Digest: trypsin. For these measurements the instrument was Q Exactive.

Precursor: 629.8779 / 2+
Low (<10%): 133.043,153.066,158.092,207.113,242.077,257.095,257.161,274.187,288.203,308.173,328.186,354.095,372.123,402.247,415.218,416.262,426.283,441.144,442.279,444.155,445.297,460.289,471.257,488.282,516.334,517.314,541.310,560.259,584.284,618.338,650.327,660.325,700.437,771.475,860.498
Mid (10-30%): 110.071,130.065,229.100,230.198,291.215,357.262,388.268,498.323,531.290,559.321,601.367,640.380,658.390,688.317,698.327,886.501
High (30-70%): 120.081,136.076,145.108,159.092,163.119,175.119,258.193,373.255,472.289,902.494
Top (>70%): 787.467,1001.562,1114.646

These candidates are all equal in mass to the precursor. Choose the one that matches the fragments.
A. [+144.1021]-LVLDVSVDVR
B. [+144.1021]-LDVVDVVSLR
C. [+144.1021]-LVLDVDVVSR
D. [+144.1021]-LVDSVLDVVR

Candidate D: [+144.1021]-LVDSVLDVVR.

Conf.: 99%
Explained peaks: 175.119 y1, 274.187 y2, 373.255 y3, 488.282 y4, 601.367 y5, 700.437 y6, 787.467 y7, 902.494 y8, 1001.562 y9, 258.193 b1, 357.262 b2, 472.289 b3, 559.321 b4, 658.390 b5, 771.475 b6, 886.501 b7, 158.092 y1-NH3, 257.161 y2-NH3, 471.257 y4-NH3, 541.310 b4-H2O, 640.380 b5-H2O, 230.198 a1, 328.186 internal-VLD, 415.218 internal-DSVL, 145.108 whole tag